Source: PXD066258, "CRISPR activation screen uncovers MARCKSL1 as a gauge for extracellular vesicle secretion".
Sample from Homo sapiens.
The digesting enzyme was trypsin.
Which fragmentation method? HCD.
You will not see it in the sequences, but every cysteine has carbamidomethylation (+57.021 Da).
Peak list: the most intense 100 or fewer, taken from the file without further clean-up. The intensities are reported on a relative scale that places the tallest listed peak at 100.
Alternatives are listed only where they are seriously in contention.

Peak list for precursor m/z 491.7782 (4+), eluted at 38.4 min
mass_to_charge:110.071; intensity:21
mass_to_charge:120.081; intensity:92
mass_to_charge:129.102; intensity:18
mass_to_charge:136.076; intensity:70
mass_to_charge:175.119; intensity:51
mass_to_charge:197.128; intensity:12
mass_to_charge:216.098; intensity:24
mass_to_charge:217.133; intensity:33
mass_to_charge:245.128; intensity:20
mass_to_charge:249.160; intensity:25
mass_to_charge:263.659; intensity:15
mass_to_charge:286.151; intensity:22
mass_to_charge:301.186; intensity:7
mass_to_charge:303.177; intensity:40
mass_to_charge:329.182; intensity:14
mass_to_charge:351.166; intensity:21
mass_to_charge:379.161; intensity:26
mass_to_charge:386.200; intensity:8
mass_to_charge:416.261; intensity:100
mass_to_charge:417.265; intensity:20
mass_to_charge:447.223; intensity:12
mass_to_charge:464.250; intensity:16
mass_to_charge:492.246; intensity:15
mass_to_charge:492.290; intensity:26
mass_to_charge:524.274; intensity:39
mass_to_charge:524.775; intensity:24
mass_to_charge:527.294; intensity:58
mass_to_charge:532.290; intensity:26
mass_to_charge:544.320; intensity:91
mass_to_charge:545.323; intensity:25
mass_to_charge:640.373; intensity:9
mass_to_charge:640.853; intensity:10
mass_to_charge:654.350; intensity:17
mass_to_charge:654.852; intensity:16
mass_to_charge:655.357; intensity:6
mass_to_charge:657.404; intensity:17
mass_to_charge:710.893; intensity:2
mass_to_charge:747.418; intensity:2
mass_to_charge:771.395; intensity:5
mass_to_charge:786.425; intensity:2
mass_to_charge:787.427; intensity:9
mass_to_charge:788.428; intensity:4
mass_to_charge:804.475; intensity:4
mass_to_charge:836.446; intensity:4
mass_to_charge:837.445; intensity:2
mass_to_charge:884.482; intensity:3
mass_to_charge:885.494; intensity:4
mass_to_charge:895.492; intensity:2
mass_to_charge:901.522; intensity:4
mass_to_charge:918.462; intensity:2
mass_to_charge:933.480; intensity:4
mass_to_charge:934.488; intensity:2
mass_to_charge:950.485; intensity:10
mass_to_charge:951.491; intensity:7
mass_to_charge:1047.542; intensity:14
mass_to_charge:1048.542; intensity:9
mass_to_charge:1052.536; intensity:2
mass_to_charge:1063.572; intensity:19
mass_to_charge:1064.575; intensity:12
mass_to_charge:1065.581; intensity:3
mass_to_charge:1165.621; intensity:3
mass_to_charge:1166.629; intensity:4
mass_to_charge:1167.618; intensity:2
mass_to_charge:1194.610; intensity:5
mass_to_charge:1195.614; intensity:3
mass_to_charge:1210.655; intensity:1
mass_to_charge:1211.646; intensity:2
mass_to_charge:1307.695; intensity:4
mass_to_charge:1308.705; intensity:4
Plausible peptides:
- YLHKFFNIPFLQLQR	almost certain, 99%
Monoisotopic mass: 1963.0832 Da
Precursor error: +0.2 ppm
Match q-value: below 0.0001
Precursor neutral mass: 1963.084 Da
Assigned peaks:
  110.071 H immonium
  120.081 F immonium
  136.076 Y immonium
  175.119 y1+
  217.133 internal PF-CO
  245.128 internal PF
  249.160 a2+
  286.151 y2-NH3+
  303.177 y2+
  416.261 y3+
  417.265 y3+ M+1
  527.294 y4-NH3+
  532.290 b8++
  544.320 y4+
  545.323 y4+ M+1
  640.373 y5-NH3+
  654.350 b10++
  654.852 b10++ M+1
  655.357 b10++ M+2
  657.404 y5+
  710.893 b11++
  804.475 y6+
  836.446 b6+
  837.445 b6+ M+1
  895.492 b14++
  901.522 y7+
  950.485 b7+
  951.491 b7+ M+1
  1063.572 b8+
  1064.575 b8+ M+1
  1065.581 b8+ M+2
  1307.695 b10+
  1308.705 b10+ M+1